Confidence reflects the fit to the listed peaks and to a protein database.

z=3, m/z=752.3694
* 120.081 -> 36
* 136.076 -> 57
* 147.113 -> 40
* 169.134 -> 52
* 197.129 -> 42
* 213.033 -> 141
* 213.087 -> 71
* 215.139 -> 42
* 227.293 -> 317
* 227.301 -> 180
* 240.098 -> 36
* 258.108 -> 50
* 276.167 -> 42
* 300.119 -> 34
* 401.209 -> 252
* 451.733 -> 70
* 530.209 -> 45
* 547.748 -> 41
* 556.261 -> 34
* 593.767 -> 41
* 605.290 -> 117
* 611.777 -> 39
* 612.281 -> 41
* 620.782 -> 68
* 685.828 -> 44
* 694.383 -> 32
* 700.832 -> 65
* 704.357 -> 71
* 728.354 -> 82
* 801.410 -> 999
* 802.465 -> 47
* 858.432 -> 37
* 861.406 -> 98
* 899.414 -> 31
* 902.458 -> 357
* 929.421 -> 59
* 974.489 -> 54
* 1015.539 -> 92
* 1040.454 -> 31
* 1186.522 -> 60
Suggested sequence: AYK[+162.0528]SELEEQLTPVAEETR (40%); another sequence or form (60%)
Identified fragments:
| m/z | ion |
|---|---|
| 276.167 | y2 |
| 605.290 | y5 |
| 704.357 | y6 |
| 801.410 | y7 |
| 401.209 | y7^2+ |
| 902.458 | y8 |
| 451.733 | y8^2+ |
| 1015.539 | y9 |
| 612.281 | b4 |
| 620.782 | b9^2+ |
| 547.748 | b8-18^2+ |
| 611.777 | b9-18^2+ |
| 169.134 | PV-28 internal |
| 197.129 | PV internal |
| 215.139 | LT internal |
| 240.098 | EQ-18 internal |
| 258.108 | EQ internal |
| 136.076 | Imm-Y |

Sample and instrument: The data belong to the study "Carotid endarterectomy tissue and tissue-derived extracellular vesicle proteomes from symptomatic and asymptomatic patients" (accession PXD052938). This sample is of Homo sapiens origin. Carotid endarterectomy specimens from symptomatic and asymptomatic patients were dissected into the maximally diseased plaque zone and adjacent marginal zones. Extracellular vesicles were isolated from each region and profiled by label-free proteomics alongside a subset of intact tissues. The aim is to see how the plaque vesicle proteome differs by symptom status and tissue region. Peptides were produced with trypsin as the protease. Acquisition details: instrument Orbitrap Exploris 480, fragmentation HCD.